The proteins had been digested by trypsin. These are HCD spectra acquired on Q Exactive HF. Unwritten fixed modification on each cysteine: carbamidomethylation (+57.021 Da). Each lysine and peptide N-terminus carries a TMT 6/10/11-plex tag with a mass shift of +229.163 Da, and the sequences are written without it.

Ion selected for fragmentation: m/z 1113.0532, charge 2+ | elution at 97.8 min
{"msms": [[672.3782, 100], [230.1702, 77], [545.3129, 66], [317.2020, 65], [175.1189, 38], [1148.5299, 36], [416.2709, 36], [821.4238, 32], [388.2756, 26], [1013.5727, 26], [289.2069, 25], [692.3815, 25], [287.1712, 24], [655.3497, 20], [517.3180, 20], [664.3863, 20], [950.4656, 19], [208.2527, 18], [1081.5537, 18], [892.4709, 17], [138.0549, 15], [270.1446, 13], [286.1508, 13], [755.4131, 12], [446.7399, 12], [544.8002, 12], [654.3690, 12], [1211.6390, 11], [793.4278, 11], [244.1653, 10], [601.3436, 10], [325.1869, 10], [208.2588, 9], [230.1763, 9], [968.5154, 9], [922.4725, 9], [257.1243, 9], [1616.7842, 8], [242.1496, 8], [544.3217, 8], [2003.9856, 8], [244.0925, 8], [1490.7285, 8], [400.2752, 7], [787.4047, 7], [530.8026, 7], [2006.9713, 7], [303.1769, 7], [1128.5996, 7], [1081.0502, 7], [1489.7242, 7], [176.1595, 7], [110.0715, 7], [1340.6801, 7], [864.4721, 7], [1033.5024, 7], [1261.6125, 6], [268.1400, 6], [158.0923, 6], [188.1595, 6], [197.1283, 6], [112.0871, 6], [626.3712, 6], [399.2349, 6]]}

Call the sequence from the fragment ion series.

Charge 2+ and m/z 1113.0532 put the neutral mass of the precursor at 2224.092 Da.

Reading from the C-terminal end, the y series starts at water plus a proton (19.018):
y1 175.1189: +156.1011 = R
y2 303.1769: +128.0580 = Q
y(n) 544.3217: +241.1448 = perhaps L/I + Q (order unknown)
y(n) 672.3782: +128.0565 = Q
y(n) 787.4047: +115.0265 = D
y(n) 1013.5727: +226.1680 = possibly L/I + L/I
y(n) 1128.5996: +115.0269 = D
Gap from the last y ion to MH+: 1096.50 = an unassigned stretch

b fragments, read from the N-terminus, starting with one proton (1.007):
b1 317.2020: +316.1947 = S with the terminal +229.16
b2 416.2709: +99.0689 = V
b3 545.3129: +129.0420 = E
b4 692.3815: +147.0686 = F
b5 821.4238: +129.0423 = E
b6 950.4656: +129.0418 = E

From b 950.4656, y 1128.5996 and the neutral mass: 147.04 = M(+15.99)

Partial sequence: SVEFEEM[Oxidation]D[226.1680 Da]DQ[241.1448 Da]QR.

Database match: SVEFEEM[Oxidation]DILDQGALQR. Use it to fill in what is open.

IL weighs 226.168, for the gap of 226.1680.
GAL weighs 241.143, for the gap of 241.1448.
The whole peptide comes to 2224.088 Da, against 2224.092 measured.

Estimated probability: 0.99
Annotation: y1 (175.1189) | y2 (303.1769) | y5 (544.3217) | y6 (672.3782) | y7 (787.4047) | y9 (1013.5727) | y10 (1128.5996) | b1 (317.2020) | b2 (416.2709) | b3 (545.3129) | b4 (692.3815) | b5 (821.4238) | b6 (950.4656) | y1-NH3 (158.0923) | y2-NH3 (286.1508) | y3-NH3 (399.2349) | y6-NH3 (655.3497) | y11-CH4SO (1211.6390) | y12-CH4SO (1340.6801) | y14-CH4SO (1616.7842) | b7-CH4SO (1033.5024) | b8-CH4SO (1148.5299) | b9-CH4SO (1261.6125) | b11-CH4SO (1489.7242) | a1 (289.2069) | a2 (388.2756) | a3 (517.3180) | a4 (664.3863) | a5 (793.4278) | a6 (922.4725) | precursor-CH4SO++ (1081.0502) | internal-LQ (242.1496) | internal-DQ (244.0925) | internal-QGA (257.1243) | Imm-R-NH3 (112.0871) | whole tag (230.1702) | precursor-CH4SO++ M+1 (1081.5537) | b11-CH4SO M+1 (1490.7285)